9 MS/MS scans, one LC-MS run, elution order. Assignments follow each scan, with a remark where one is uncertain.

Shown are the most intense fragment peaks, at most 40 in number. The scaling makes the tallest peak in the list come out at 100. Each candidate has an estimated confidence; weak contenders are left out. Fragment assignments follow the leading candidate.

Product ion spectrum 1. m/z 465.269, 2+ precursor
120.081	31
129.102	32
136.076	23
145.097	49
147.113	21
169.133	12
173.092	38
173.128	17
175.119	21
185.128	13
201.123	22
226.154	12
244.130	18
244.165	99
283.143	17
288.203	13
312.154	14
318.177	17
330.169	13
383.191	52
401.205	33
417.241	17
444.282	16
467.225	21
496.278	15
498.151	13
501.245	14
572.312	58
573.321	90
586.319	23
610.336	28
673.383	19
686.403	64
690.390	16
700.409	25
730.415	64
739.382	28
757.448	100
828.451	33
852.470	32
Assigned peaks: none
Call: unknown

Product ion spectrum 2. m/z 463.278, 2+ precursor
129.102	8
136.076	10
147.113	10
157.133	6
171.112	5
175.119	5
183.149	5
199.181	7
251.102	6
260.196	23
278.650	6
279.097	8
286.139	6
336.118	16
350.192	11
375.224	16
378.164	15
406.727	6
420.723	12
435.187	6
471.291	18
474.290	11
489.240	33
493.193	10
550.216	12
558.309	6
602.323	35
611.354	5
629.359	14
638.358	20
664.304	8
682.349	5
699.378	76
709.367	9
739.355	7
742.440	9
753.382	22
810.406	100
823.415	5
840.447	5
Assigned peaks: 175.119 (y1), 489.240 (y4), 602.323 (y5), 699.378 (y6), 350.192 (y6^2+), 682.349 (y6-NH3), 199.181 (a2)
Call: LLPLQADR (0.95)
Bond coverage: 4 of 7

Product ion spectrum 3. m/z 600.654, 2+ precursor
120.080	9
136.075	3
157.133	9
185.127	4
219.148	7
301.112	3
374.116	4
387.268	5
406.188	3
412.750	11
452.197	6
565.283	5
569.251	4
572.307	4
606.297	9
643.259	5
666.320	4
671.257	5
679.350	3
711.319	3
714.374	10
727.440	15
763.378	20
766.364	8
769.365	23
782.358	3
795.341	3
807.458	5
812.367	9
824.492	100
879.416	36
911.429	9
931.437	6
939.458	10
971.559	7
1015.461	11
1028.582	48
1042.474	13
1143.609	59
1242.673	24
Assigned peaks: none
Call: unassigned

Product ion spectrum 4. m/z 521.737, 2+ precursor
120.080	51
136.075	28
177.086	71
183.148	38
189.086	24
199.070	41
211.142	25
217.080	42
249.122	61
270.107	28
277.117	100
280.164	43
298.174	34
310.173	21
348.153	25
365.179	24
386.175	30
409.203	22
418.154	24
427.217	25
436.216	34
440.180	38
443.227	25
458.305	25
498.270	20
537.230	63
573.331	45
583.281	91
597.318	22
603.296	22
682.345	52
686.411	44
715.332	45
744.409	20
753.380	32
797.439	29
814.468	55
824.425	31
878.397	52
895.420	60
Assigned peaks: 177.086 (y2), 603.296 (y6), 277.117 (b2), 440.180 (b3), 537.230 (b4), 249.122 (a2), 280.164 (PIS-H2O internal), 298.174 (PIS internal), 427.217 (PISE internal), 120.080 (immonium F), 136.075 (immonium Y)
Call: FEYPISESA (0.80)

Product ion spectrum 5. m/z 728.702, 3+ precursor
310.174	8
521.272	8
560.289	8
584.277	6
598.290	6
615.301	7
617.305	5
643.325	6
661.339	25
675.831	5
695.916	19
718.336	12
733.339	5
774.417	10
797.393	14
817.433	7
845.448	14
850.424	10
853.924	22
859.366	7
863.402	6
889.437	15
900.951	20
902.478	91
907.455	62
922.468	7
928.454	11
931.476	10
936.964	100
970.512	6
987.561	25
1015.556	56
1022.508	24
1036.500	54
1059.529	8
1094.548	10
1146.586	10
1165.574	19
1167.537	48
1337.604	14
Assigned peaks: none
Call: unidentified

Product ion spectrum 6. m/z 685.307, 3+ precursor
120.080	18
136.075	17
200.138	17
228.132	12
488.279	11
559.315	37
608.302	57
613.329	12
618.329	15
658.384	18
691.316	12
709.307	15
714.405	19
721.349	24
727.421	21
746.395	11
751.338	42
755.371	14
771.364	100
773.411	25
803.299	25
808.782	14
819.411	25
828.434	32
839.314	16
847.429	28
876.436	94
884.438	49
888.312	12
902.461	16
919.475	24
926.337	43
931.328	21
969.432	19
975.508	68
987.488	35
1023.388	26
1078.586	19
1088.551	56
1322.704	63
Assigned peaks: 608.302 (y5), 771.364 (y6), 884.438 (y7), 1088.551 (y9), 1023.388 (b10), 120.080 (immonium F), 136.075 (immonium Y)
Call: DDNSKGDAYGFLYFQGEK (0.90)
Bond coverage: 5 of 17

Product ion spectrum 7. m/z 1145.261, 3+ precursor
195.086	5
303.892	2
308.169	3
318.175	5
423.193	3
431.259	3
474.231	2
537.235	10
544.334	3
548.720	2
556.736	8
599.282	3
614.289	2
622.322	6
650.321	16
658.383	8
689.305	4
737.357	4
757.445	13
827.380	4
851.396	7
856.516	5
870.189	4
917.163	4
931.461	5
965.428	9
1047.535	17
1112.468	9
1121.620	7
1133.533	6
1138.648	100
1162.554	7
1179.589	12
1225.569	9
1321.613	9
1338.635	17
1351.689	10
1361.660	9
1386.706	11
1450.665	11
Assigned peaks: none
Call: unknown

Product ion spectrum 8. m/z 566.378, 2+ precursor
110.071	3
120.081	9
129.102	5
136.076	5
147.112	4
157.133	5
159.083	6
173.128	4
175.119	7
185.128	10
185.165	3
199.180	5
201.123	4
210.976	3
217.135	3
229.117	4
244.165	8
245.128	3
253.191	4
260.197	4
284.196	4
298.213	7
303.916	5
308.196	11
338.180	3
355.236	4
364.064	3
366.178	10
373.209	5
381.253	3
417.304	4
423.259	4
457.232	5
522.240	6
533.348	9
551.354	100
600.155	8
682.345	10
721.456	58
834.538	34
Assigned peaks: 147.112 (y1), 244.165 (y2), 551.354 (y5), 721.456 (y7), 834.538 (y8), 185.128 (b2), 298.213 (b3), 129.102 (y1-H2O), 157.133 (a2), 284.196 (ILG internal), 308.196 (LPP internal), 355.236 (AILG internal)
Call: IAILGLPPLPK (0.95)
Bond coverage: 6 of 10

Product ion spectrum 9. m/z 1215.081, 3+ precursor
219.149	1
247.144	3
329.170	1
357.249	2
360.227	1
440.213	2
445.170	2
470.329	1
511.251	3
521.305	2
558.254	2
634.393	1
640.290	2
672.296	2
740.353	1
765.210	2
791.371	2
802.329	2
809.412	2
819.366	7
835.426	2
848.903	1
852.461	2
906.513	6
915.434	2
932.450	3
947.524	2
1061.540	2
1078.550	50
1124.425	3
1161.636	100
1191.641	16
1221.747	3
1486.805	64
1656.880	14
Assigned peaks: none
Call: no confident match

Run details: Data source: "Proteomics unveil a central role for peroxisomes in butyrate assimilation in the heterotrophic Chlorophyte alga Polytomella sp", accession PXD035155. Derived from Polytomella sp. SAG 198.80. Experimental condition: strain: SAG 198.80; material: cells; medium: HAP medium with acetate (1 gC/L); time: exponential growth phase. The proteins underwent trypsin digestion. The peptides were measured on Q Exactive HF.